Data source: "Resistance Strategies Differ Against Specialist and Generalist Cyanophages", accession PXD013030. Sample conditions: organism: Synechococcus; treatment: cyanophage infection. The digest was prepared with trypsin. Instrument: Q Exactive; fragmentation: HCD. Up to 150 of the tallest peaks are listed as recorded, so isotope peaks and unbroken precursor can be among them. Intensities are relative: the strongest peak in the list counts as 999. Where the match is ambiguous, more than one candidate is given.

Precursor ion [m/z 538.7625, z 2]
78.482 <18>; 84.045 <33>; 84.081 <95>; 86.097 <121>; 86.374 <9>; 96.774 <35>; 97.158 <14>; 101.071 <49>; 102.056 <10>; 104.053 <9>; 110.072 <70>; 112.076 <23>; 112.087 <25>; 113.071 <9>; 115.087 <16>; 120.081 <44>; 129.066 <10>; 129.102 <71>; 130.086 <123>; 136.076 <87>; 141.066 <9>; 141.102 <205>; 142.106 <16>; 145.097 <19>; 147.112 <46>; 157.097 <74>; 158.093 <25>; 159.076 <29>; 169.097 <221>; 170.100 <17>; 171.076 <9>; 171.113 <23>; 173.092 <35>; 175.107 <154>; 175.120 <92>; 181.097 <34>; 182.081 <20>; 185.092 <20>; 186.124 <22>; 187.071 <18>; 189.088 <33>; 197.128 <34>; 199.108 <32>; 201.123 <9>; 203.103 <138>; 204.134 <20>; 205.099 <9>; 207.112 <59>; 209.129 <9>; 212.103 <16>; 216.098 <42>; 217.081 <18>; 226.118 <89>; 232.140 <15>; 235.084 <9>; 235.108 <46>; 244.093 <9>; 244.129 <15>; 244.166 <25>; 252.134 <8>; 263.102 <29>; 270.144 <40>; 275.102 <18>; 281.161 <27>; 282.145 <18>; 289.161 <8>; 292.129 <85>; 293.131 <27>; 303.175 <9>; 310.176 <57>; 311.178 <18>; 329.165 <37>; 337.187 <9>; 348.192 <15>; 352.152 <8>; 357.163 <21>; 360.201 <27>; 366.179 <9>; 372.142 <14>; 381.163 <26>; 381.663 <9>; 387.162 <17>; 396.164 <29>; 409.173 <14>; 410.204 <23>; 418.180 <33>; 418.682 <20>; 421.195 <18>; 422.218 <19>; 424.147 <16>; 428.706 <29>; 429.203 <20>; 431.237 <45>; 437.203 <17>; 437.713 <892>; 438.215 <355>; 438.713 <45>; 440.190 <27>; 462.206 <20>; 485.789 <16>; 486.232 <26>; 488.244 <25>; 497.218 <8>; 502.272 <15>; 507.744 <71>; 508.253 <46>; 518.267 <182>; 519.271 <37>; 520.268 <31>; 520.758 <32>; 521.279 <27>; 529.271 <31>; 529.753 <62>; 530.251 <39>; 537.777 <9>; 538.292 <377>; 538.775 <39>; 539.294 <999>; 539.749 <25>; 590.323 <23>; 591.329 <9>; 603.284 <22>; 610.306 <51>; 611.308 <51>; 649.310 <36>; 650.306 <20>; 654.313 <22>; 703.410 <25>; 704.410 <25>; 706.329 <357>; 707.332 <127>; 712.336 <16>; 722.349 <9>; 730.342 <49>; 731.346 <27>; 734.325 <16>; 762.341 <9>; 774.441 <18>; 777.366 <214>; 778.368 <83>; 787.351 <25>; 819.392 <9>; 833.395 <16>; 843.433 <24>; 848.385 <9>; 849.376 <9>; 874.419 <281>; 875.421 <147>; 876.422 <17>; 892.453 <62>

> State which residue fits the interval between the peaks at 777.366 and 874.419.
Here the gap is 97.053, a match for proline (P) with its residue mass of 97.053.

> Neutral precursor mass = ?
Result 1075.510 Da; calc: (m/z − 1.00728) × 2.

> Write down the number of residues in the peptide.
11 residues long.

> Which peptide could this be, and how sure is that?
TTPAGMSAANR
Confidence in the match: high

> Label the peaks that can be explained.
y1 175.120
y2 289.161
y3 360.201
y4 431.237
y5 518.267
y6 649.310
y7 706.329
y8 777.366
y9 874.419
y9++ 437.713
b2 203.103
y1-NH3 158.093
y9-H2O++ 428.706
b2-H2O 185.092
b3-H2O 282.145
b5-H2O 410.204
a2 175.107
p-H2O++ 529.753
internal-AG-CO 101.071
internal-AG 129.066
internal-SA-H2O 141.066
internal-PA-CO 141.102
internal-SA 159.076
internal-PA 169.097
internal-TP-CO 171.113
internal-TP-H2O 181.097
internal-TP 199.108
internal-PAG 226.118
internal-TPA-H2O 252.134
internal-TPA 270.144
immonium M 104.053
immonium R-NH3 112.087
internal-PA-CO isotope 142.106
internal-PA isotope 170.100
y9-H2O++ isotope 429.203
y9++ isotope 438.215
y9++ 2nd isotope 438.713
y5 isotope 519.271
p-H2O++ isotope 530.251
y7 isotope 707.332
y8 isotope 778.368
y9 isotope 875.421
y9 2nd isotope 876.422

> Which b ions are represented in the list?
b2.

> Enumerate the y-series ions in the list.
y1, y2, y3, y4, y5, y6, y7, y8 and y9.

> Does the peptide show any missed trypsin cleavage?
The peptide contains none.

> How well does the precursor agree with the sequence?
The theoretical m/z is 538.7613, which gives an error of +2.2 ppm.